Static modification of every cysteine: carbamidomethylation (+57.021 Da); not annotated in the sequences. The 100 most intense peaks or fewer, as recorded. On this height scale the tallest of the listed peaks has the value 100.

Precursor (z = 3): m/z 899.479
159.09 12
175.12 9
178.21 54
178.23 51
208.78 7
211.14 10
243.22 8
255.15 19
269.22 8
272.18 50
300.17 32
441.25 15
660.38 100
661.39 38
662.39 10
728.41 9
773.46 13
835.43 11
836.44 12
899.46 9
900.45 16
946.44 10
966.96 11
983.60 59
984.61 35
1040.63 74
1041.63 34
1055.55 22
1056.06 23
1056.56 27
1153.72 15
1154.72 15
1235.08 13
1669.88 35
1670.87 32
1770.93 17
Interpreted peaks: 175.12 = y1, 660.38 = y5, 773.46 = y6, 983.60 = y8, 1040.63 = y9, 1153.72 = y10, 1669.88 = y15, 835.43 = y15++, 1770.93 = y16, 1055.55 = y18++, 300.17 = b2, 272.18 = a2, 211.14 = int(PL), 441.25 = int(PK[+114.0429]T), 159.09 = immonium W, 661.39 = y5 M+1, 662.39 = y5 M+2, 984.61 = y8 M+1, 1041.63 = y9 M+1, 1056.06 = y18++ M+1, 1056.56 = y18++ M+2, 1154.72 = y10 M+1, 1670.87 = y15 M+1
Match: WLLSSPK[+114.0429]TPGCSDLGPLIPQFLR - 0.90
Formula: C123H194N32O34S | Theoretical neutral mass: 2695.4156 Da | Matched intensity: 75% | Bonds covered: 10 of 22 | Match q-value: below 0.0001 | Taxon: Homo sapiens | Stretches of unproven order: W1-L2, L3-S5, P6-K7, P9-D13, P16-L17, P19-L22

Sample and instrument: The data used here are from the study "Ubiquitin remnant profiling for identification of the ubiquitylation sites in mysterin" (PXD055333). The sample comes from Homo sapiens. Sample details: strain: HEK293T; material: cells; genotype: mysterin RING finger mutant (H4014N) overexpression; extract: K-ε-GG ubiquitin remnant peptide enrichment. The protease used was trypsin. Fragmentation was carried out by HCD, with Orbitrap Fusion Lumos as the instrument.